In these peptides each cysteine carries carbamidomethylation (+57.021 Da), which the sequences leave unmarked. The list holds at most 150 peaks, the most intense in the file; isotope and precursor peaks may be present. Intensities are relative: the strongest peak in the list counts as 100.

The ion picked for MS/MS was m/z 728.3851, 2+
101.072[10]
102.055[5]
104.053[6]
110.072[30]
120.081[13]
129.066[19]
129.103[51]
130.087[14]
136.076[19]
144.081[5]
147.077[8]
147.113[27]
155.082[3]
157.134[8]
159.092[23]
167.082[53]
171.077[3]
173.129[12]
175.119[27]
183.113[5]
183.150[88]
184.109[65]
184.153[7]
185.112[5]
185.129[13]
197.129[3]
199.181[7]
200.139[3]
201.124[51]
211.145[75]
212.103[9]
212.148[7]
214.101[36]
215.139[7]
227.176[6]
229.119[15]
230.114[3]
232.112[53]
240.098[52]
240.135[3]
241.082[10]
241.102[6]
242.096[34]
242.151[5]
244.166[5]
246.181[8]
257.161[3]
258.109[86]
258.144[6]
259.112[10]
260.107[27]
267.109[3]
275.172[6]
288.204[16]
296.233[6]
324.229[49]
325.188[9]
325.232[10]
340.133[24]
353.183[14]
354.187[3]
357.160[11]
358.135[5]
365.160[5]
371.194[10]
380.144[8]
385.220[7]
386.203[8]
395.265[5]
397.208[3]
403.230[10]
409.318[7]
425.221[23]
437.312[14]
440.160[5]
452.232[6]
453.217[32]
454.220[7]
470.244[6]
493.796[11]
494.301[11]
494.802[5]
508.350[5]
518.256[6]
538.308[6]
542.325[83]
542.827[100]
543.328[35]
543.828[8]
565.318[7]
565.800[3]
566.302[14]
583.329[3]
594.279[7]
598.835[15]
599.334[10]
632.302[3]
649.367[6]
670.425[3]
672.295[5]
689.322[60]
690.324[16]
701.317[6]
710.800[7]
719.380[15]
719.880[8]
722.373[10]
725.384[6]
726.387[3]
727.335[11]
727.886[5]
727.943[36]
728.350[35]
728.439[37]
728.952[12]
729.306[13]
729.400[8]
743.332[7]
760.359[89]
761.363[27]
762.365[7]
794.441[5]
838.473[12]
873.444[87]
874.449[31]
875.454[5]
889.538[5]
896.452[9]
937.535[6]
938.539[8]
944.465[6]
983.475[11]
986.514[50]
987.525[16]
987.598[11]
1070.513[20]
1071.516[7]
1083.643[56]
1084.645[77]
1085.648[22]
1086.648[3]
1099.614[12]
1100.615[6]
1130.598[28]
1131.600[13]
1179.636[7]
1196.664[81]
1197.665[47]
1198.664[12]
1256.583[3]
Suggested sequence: QMPIIIAGNDQQK (99%)
Modifications: none
Formula: C62H106N18O20S
Calculated monoisotopic mass: 1454.7551 Da
Mass error: +0.3 ppm
Residues the ladder does not order: Q1-M2
Interpreted peaks: 760.359 y7; 873.444 y8; 1196.664 y11; 689.322 y6; 232.112 a2; 129.103 y1-18; 324.229 internal PII; 1197.665 y11 iso1; 242.096 b2-18; 453.217 b4-17; 874.449 y8 iso1; 147.113 y1; 761.363 y7 iso1; 260.107 b2; 340.133 b3-17; 690.324 y6 iso1; 719.380 prec-18(2+); 598.835 y11(2+); 437.312 internal PIII; 566.302 b5-17; 130.087 y1-17; 1198.664 y11 iso2; 1099.614 y10; 357.160 b3; 101.072 a1; 403.230 y3; 325.232 internal PII iso1; 599.334 y11(2+) iso1; 386.203 y3-17; 719.880 prec-18(2+) iso1; 743.332 y7-17; 385.220 y3-18; 565.318 b5-18; 454.220 b4-17 iso1; 1179.636 y11-17; 762.365 y7 iso2; 275.172 y2; 258.144 y2-17; 518.256 y4; 104.053 immonium M; 452.232 b4-18; 470.244 b4; 1100.615 y10 iso1; 242.151 internal IAG; 672.295 y6-17; 358.135 internal NDQ; 508.350 internal PIIIA; 875.454 y8 iso2; 632.302 y5; 583.329 b5; 257.161 y2-18

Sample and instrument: Taxon: Homo sapiens. Experimental condition: material: kidney tissue; method: LC-MS/MS, Q Exactive HF. Dissociation method: HCD.